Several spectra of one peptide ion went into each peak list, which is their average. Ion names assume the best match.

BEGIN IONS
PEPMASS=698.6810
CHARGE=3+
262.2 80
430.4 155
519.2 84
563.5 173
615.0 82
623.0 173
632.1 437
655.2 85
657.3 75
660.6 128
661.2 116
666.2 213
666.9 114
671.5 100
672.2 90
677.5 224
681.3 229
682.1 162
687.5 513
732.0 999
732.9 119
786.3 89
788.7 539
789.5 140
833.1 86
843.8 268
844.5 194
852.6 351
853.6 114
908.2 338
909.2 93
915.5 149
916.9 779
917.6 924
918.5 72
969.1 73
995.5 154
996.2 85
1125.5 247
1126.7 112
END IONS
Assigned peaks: y4 430.4 | y6 657.3 | y7 786.3 | y8 915.5 | y10 1125.5 | y10 2+ 563.5 | y13 2+ 732.0 | y14 2+ 788.7 | y15 2+ 852.6 | y16 2+ 916.9 | b2 262.2 | b4 519.2 | b8 969.1 | b14 2+ 833.1 | y11-H2O 2+ 623.0 | y12-H2O 2+ 687.5 | y11 2+ or b5 632.1 | y10 isotope 1126.7
Sequences that fit:
1. NM(+15.99)EQIAEHPLEENLAALR (confidence 0.99)
Share of listed intensity explained: 56% | Bond coverage: 9 of 17 | Organism: Escherichia coli | Stretches of unproven order: N1-M2, A6-H8, P9-L10, N13-L14, A15-R18

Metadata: The sample was obtained from Escherichia coli. Fragmentation used: CID. Expect fragment mass errors of up to 0.5 m/z.